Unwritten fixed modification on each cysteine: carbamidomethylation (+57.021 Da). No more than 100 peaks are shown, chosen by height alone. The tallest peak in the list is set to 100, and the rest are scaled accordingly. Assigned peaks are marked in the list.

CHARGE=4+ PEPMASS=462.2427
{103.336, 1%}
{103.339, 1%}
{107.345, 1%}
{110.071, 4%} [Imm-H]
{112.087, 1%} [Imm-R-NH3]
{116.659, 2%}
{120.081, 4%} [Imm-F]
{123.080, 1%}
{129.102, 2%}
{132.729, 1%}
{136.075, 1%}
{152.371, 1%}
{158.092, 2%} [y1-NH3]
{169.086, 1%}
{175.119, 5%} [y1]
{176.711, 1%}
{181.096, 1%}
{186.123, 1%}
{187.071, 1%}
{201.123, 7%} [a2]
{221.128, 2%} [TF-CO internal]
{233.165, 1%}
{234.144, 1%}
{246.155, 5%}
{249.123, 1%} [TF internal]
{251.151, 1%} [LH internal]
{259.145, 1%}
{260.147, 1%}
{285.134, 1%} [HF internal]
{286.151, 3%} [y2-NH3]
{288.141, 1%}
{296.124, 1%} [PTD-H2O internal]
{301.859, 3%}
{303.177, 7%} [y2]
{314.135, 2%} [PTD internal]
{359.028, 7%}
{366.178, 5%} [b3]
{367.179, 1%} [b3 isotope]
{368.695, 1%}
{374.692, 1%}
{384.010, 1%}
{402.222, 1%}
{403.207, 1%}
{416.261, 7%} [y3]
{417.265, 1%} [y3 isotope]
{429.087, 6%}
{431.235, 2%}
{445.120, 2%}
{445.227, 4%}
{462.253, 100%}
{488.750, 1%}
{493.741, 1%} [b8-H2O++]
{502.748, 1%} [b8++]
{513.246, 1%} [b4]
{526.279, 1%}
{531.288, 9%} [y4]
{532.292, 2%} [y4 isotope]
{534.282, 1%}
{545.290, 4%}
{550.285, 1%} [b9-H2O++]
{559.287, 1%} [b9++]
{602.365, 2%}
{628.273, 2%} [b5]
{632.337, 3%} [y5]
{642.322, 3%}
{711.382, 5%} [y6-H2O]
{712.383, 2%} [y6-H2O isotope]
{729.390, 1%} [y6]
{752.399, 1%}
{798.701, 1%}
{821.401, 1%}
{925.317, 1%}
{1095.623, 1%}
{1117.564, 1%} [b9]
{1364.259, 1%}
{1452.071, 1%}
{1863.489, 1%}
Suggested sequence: DLHFDKTFLPTDLQR
Confidence in the match: 99%
Modified residues: none
Precursor mass error: -0.2 ppm
Matched intensity: 32%
Bond coverage: 10 of 14
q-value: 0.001
Organism: Stylophora pistillata
Precursor neutral mass: 1844.942 Da
Residues whose order the peaks leave open: D1-H3, K6-F8

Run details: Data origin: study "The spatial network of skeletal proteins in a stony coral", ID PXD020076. organism=Stylophora pistillata. Sample details: material: skeleton (cleaned skeletal powder); treatment: BS3 cross-linking; extract: EDTA-soluble skeletal organic matrix. Enzyme: trypsin. Data were collected on Q Exactive HF.